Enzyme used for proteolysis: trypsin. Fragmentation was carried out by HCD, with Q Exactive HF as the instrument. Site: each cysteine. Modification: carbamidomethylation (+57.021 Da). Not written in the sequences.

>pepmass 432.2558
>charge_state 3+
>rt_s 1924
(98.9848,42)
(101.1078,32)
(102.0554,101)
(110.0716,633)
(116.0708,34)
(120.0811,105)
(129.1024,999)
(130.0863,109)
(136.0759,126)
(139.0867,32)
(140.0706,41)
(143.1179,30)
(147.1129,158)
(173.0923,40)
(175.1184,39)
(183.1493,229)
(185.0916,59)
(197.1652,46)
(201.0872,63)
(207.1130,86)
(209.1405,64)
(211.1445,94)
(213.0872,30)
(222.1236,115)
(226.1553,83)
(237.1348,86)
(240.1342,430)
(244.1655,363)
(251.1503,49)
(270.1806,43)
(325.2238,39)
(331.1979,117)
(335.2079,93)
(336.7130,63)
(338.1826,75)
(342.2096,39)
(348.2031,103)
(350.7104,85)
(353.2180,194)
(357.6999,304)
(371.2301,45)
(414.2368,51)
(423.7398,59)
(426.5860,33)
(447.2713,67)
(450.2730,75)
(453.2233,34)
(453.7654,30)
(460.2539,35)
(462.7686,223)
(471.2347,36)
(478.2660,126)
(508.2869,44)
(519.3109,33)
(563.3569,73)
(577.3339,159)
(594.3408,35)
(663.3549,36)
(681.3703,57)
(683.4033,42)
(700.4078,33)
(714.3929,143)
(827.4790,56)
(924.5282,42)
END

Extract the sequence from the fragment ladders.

The neutral mass calculated from the precursor m/z 432.2558 and charge 3+ is 1293.746 Da.

y series, reading in from the C-terminus, initial value water plus a proton (19.018):
y1 147.1129: +128.0951 = K
y2 244.1655: +97.0526 = P
y3 331.1979: +87.0324 = S
y4 478.2660: +147.0681 = F
y5 577.3339: +99.0679 = V
y6 714.3929: +137.0590 = H
y7 827.4790: +113.0861 = L/I
y8 924.5282: +97.0492 = P
Last y ion to MH+: 370.22 = an open gap

Combined: <gap 370.22>PLHVFSPK. These steps give only the mass of each gap. L = Leu or Ile.

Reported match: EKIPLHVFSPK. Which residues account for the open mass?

- EKI: calculated 370.222, observed 370.22
Total: 1293.745 Da calculated, 1293.746 Da from the precursor.

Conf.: very high
Labelled peaks:
- Imm-K, 101.1078
- a1, 102.0554
- Imm-H, 110.0716
- Imm-F, 120.0811
- y1-H2O, 129.1024
- y1-NH3, 130.0863
- y1, 147.1129
- int(IP-CO), 183.1493
- int(SP), 185.0916
- int(HV-CO), 209.1405
- int(IP), 211.1445
- y2-H2O, 226.1553
- int(HV), 237.1348
- b2-H2O, 240.1342
- y2, 244.1655
- int(LH), 251.1503
- y3, 331.1979
- int(PLH), 348.2031
- b6-H2O 2+, 350.7104
- b3-H2O, 353.2180
- y6 2+, 357.6999
- b3, 371.2301
- int(PLHV), 447.2713
- b4-H2O, 450.2730
- y8-H2O 2+, 453.7654
- y4-H2O, 460.2539
- y8 2+, 462.7686
- int(HVFS), 471.2347
- y4, 478.2660
- y9 2+, 519.3109
- b5-H2O, 563.3569
- y5, 577.3339
- int(PLHVF), 594.3408
- int(PLHVFS), 681.3703
- b6-H2O, 700.4078
- y6, 714.3929
- y7, 827.4790
- y8, 924.5282